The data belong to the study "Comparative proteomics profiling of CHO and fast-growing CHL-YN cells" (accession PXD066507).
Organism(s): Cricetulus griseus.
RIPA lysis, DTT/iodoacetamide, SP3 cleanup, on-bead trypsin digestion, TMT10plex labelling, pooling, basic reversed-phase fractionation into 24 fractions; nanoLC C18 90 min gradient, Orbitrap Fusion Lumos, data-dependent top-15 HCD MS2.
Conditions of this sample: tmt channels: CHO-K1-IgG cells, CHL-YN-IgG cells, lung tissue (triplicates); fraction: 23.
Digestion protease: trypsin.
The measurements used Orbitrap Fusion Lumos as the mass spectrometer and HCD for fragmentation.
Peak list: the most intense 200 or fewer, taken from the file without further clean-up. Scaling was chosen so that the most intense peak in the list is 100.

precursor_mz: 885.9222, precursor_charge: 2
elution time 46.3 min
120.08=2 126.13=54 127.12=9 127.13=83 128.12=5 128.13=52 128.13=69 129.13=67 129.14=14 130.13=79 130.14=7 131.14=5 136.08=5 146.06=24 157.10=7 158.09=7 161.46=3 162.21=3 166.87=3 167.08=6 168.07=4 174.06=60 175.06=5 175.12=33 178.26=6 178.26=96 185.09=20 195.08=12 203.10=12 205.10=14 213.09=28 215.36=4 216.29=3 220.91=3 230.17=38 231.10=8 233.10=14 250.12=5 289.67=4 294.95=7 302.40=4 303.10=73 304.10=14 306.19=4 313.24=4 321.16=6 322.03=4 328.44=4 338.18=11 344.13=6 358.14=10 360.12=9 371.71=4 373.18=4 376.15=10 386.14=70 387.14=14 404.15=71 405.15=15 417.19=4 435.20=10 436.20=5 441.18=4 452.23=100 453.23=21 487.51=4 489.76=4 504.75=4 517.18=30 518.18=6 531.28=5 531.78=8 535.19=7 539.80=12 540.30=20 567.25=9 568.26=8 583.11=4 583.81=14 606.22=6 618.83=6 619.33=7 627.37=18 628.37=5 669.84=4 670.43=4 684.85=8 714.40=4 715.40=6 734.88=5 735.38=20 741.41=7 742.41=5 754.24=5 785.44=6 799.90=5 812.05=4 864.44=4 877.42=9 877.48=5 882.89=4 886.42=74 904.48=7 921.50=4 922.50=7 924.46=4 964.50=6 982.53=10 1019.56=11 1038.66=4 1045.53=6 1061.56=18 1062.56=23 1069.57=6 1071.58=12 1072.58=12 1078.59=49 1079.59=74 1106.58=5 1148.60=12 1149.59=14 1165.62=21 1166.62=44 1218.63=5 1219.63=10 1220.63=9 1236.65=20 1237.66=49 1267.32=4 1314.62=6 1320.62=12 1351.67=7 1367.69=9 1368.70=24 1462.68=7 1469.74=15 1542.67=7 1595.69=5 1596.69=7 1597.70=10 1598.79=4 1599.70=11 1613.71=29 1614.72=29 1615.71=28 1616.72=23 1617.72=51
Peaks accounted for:
y1	175.12
y2	338.18
y3	452.23
y4	567.25
y7	1078.59
y7²⁺	539.80
y8	1165.62
y9	1236.65
y9²⁺	618.83
y10	1367.69
y11²⁺	734.88
b1	174.06
b2	303.10
b3	404.15
b4	535.19
b5	606.22
y1-NH3	158.09
y2-NH3	321.16
y3-NH3	435.20
y6-NH3	964.50
y7-NH3	1061.56
y7-NH3²⁺	531.28
y8-NH3	1148.60
y9-H2O	1218.63
y9-NH3	1219.63
b3-H2O	386.14
b4-H2O	517.18
a1	146.06
a3	376.15
parent-NH3²⁺	877.42
internal SP-CO	157.10
internal SP-H2O	167.08
internal SP	185.09
internal ET-CO	203.10
internal TM-CO	205.10
internal ET-H2O	213.09
internal ET	231.10
internal TM	233.10
internal PGK[TMT6plex]D	627.37
internal PGK[TMT6plex]DN	741.41
imm(Y)	136.08
whole tag	230.17
reporter ion	126.13
reporter ion	127.12
reporter ion	127.13
reporter ion	128.12
reporter ion	128.13
reporter ion	128.13
reporter ion	129.13
reporter ion	129.14
reporter ion	130.13
reporter ion	130.14
reporter ion	131.14
b1 iso1	175.06
b2 iso1	304.10
b3-H2O iso1	387.14
b3 iso1	405.15
y3-NH3 iso1	436.20
y3 iso1	453.23
b4-H2O iso1	518.18
y9²⁺ iso1	619.33
internal PGK[TMT6plex]D iso1	628.37
internal PGK[TMT6plex]DN iso1	742.41
y7-NH3 iso1	1062.56
y8-NH3 iso1	1149.59
y9-NH3 iso1	1220.63
Peptide: [Acetyl]-METMASPGK[TMT6plex]DNYR
Chance of being right: 0.99
Chemical formula: C71[13C]4H120N19[15N]O25S2
Calculated mass: 1769.8279 Da
Error: +1.1 ppm
Bonds covered: 10 of 12
Protein's organism: Cricetulus griseus
Neutral mass: 1769.830 Da